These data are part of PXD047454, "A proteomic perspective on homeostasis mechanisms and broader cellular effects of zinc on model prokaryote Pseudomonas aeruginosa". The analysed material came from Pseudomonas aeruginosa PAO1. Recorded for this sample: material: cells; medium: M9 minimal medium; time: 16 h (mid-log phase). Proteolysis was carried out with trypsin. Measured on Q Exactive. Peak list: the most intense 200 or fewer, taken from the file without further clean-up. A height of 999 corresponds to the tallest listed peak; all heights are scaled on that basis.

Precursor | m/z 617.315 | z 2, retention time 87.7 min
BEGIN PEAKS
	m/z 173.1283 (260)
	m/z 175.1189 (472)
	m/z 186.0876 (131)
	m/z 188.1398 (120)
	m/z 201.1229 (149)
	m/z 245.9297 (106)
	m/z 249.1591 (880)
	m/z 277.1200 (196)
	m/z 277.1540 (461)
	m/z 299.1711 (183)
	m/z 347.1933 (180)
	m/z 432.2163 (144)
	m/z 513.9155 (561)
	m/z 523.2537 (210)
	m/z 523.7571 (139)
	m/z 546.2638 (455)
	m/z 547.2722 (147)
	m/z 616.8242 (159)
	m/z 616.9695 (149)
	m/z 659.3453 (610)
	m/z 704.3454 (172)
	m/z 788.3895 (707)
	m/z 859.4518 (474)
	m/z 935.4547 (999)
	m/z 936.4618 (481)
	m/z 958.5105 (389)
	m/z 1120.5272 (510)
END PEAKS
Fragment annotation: y1 (175.12); int. GQ (186.09); int. FE (277.12); b3 (299.17); y3 (432.22); y8-18(2+) (523.25); y8-18(2+)+i (523.76); y4 (546.26); y4+i (547.27); y5 (659.35); y6 (788.39); y7 (935.45); y7+i (936.46); y9 (1120.53)
Best candidate: LGQFELNQER
Match probability: 99%
Modified residues: none | Molecular formula: C53H84N16O18 | Backbone bonds with an ion: 7 of 9 | From protein: Mechanosensitive channel MscK (PA5022, Q9HUE7) | Position in protein: 359-368